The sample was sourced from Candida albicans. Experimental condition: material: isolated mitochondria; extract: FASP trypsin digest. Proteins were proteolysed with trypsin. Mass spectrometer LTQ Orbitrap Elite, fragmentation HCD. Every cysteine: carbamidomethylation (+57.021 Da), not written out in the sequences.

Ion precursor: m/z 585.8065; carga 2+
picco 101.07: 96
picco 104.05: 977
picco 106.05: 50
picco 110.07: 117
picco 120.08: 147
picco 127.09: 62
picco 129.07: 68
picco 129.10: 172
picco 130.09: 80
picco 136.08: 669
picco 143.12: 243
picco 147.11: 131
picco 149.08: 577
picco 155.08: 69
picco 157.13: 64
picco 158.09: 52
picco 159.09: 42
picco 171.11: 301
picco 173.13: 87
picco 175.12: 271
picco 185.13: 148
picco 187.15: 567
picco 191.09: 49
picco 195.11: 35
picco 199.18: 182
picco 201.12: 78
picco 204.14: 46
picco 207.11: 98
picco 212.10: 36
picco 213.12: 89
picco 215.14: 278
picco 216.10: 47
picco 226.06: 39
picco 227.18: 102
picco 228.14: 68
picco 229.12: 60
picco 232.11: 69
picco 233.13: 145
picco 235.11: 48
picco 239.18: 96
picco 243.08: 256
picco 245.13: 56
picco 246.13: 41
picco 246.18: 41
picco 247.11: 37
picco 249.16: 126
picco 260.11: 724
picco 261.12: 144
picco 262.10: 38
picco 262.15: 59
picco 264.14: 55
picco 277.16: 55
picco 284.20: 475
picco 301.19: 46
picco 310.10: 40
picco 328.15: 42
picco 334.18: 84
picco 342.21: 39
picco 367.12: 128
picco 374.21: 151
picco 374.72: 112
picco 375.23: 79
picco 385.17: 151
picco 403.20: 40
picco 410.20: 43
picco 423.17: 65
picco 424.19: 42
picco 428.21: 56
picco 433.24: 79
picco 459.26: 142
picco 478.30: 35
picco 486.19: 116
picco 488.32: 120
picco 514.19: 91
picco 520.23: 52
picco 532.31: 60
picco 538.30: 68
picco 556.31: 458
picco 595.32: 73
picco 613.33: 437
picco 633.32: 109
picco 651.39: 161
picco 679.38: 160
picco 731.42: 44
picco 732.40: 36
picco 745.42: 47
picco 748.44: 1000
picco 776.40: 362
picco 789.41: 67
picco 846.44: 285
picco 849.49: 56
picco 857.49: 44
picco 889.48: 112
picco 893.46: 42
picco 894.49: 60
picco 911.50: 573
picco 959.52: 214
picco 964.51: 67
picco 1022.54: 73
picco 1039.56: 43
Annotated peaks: 175.12 -> y1, 262.15 -> y2, 488.32 -> y4, 651.39 -> y5, 748.44 -> y6, 374.72 -> y6 2+, 911.50 -> y7, 1039.56 -> y8, 260.11 -> b2, 423.17 -> b3, 158.09 -> y1-NH3, 245.13 -> y2-NH3, 1022.54 -> y8-NH3, 243.08 -> b2-NH3, 232.11 -> a2, 374.21 -> int. PYL, 424.19 -> int. YPY, 101.07 -> imm(Q), 104.05 -> imm(M), 136.08 -> imm(Y)
Candidate peptides:
  MQYPYLISR: very high
PTMs: none
Formula: C54H83N13O14S
Monoisotopic mass: 1169.5903 Da
Explained intensity: 37%
Species: Candida albicans
Order taken from the database: none